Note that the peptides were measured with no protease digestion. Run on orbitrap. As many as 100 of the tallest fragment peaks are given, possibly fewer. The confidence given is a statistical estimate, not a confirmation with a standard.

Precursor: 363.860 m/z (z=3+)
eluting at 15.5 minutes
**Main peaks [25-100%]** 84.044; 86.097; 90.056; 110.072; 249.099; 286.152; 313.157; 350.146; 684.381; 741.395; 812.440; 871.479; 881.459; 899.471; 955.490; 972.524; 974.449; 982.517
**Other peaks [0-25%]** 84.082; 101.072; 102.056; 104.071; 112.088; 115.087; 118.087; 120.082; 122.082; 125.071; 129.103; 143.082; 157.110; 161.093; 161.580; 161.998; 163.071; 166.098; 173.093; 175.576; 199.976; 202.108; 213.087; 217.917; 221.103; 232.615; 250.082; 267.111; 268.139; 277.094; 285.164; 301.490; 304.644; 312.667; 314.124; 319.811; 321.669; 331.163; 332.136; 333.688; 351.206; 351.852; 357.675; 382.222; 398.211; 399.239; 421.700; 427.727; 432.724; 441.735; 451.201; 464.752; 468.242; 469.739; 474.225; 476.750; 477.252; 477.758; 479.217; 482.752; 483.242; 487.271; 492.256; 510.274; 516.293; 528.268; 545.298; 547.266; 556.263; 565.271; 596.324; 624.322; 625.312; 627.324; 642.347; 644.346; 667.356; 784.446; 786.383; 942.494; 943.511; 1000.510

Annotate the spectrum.
ion	m/z
a8	972.524
b7-H2O	881.459
b5	684.381
y1	90.056
a7	871.479
b6	812.440
b7	899.471
b8-H2O	982.517
b2	286.152
immonium L/I	86.097
immonium E-H2O	84.044
a6	784.446
b8	1000.510
b3	399.239
immonium Q	101.072
immonium E	102.056
immonium R-NH3	112.088
y2-H2O	173.093
b8-NH3++	492.256
b5-NH3	667.356
b5-H2O++	333.688
b4-H2O	510.274
b6-NH3++	398.211
b2-H2O	268.139

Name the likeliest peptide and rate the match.
- RELERQSTA | very strong, 99%

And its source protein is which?
SLIT-ROBO Rho GTPase-activating protein 1 (SRGAP1, Q7Z6B7), residues 974 to 982.